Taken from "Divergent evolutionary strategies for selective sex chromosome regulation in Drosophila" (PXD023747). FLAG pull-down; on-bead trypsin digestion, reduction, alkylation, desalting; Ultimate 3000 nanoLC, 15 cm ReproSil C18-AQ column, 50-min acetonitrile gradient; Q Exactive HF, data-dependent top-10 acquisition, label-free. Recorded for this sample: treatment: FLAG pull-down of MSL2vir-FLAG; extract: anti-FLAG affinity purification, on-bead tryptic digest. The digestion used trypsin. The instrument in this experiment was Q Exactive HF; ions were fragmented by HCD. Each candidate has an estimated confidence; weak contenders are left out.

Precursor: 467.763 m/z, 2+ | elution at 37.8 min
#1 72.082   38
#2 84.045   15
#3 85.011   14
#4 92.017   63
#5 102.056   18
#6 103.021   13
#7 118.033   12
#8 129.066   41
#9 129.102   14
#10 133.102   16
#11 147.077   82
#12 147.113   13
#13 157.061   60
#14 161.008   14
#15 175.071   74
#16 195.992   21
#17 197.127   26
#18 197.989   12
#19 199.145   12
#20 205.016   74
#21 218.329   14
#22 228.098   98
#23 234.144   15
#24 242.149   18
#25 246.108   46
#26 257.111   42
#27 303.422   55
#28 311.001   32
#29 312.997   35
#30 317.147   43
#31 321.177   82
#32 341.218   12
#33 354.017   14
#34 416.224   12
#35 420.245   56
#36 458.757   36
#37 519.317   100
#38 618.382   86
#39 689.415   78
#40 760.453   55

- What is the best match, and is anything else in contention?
  - SSAAVVVSSK (near certain)

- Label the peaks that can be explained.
  147.113 [y1] | 234.144 [y2] | 321.177 [y3] | 420.245 [y4] | 519.317 [y5] | 618.382 [y6] | 689.415 [y7] | 760.453 [y8] | 175.071 [b2] | 246.108 [b3] | 317.147 [b4] | 129.102 [y1-H2O] | 157.061 [b2-H2O] | 228.098 [b3-H2O] | 147.077 [a2] | 458.757 [parent-H2O++] | 199.145 [internal VV] | 242.149 [internal AAV] | 341.218 [internal AAVV] | 72.082 [V immonium]

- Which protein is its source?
  Cytokine-like nuclear factor N-PAC (Dvir\GJ17926, A0A0Q9W7W0), residues 202 to 211.

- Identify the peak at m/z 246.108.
  m/z 246.108 is assigned as b3, that is, the first 3 residues (SSA), charge 1+.